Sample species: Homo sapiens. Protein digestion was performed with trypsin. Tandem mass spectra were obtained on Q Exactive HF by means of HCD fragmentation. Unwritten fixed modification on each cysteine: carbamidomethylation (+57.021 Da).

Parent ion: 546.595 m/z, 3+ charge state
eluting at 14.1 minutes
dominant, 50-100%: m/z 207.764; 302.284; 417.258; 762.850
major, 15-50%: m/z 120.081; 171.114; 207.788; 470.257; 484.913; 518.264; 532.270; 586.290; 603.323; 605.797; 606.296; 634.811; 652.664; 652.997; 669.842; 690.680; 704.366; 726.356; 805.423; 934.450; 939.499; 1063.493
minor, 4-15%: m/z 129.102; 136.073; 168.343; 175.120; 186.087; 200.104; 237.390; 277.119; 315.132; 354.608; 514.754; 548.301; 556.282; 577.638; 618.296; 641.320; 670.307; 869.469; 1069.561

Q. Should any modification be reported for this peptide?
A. No, there is none to report.

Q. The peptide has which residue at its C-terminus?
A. Lysine, symbol K.

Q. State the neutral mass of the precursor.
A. It comes to 1636.763 Da, via (m/z − 1.00728) × 3.

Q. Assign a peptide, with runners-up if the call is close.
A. LGQEFEETTADNRK, secure

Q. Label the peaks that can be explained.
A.
417.26 y3
603.32 y5
704.37 y6
805.42 y7
934.45 y8
1063.49 y9
605.80 y10(2+)
670.31 y11(2+)
762.85 y13(2+)
171.11 b2
129.10 y1-H2O
586.29 y5-NH3
315.13 internal GQE
120.08 immonium F
606.30 y10(2+) iso1

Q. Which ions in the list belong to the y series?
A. y3, y5, y6, y7, y8, y9, y10, y11 and y13.

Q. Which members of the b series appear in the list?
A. b2.

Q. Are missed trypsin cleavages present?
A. Yes: after R13 (1 in all).

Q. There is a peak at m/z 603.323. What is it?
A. mz=603.323; ion=y5; description=the last 5 residues (ADNRK), charge 1+